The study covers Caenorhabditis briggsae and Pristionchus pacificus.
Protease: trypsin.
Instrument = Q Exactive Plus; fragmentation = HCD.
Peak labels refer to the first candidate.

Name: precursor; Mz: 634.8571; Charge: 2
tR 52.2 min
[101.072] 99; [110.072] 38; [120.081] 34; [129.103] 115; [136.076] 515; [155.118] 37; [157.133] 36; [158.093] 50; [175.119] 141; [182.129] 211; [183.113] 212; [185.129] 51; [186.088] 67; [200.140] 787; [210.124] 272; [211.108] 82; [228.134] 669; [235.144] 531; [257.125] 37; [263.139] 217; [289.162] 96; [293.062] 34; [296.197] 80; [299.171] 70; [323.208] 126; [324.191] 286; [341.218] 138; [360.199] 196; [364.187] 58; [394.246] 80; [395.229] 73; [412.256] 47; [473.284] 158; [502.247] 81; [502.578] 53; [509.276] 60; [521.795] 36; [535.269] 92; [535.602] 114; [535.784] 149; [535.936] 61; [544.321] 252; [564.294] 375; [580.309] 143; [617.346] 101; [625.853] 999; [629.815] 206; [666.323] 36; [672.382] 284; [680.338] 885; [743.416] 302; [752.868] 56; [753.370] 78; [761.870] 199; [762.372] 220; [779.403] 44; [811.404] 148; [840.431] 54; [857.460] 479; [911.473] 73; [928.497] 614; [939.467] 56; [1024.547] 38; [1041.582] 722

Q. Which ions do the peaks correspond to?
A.
m/z 175.119: y(1)
m/z 289.162: y(2)
m/z 360.199: y(3)
m/z 473.284: y(4)
m/z 544.321: y(5)
m/z 672.382: y(6)
m/z 743.416: y(7)
m/z 857.460: y(8)
m/z 928.497: y(9)
m/z 1041.582: y(10)
m/z 228.134: b(2)
m/z 341.218: b(3)
m/z 412.256: b(4)
m/z 158.093: y(1)-NH3
m/z 840.431: y(8)-NH3
m/z 911.473: y(9)-NH3
m/z 1024.547: y(10)-NH3
m/z 210.124: b(2)-H2O
m/z 211.108: b(2)-NH3
m/z 323.208: b(3)-H2O
m/z 324.191: b(3)-NH3
m/z 394.246: b(4)-H2O
m/z 395.229: b(4)-NH3
m/z 509.276: b(5)-NH3
m/z 580.309: b(6)-NH3
m/z 779.403: b(8)-NH3
m/z 101.072: a(1)
m/z 200.140: a(2)
m/z 625.853: prec-H2O 2+
m/z 157.133: int(IA-CO)
m/z 185.129: int(IA)
m/z 186.088: int(AN)
m/z 257.125: int(ANA)
m/z 299.171: int(IAN)

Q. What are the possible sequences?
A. QVIANAQALANR
Estimated confidence: secure
Alternative assignments: none close

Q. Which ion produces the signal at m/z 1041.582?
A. m/z 1041.582: y(10), the last 10 residues (IANAQALANR), charge 1+.